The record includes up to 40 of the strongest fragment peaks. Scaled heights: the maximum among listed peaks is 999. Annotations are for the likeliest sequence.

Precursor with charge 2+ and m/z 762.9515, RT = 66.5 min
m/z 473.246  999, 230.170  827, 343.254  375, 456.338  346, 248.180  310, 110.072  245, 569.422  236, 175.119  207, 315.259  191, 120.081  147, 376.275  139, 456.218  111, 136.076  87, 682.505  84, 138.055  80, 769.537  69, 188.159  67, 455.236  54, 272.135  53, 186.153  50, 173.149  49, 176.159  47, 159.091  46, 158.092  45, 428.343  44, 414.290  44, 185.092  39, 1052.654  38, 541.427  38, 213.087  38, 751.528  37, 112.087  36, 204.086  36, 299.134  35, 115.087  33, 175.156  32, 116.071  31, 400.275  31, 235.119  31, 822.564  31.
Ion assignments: 473.25 = y4 | 230.17 = tag ion | 343.25 = b1 | 456.34 = b2 | 569.42 = b3 | 175.12 = y1 | 315.26 = a1 | 456.22 = y4-17 | 682.51 = b4 | 769.54 = b5 | 455.24 = y4-18 | 272.14 = y2-17 | 158.09 = y1-17 | 428.34 = a2 | 185.09 = internal-PS | 1052.65 = b8 | 541.43 = a3 | 213.09 = internal-PD | 751.53 = b5-18 | 112.09 = Imm-R-17 | 299.13 = internal-PSN | 822.56 = b6-18
Peptide call: (+229.16)-LLIISAPDPSNR (99%)
PTMs: a TMT 6/10/11-plex tag on the N-terminus; Molecular formula: C65[13C]4H118N17[15N]O20; Monoisotopic mass: 1523.8874 Da; Explained intensity: 72%; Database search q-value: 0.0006; Taxon: Homo sapiens; Measured neutral mass: 1523.888 Da

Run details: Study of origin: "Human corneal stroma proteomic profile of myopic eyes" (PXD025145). This one is from Homo sapiens. Digest: trypsin. Data were collected with HCD fragmentation on Q Exactive.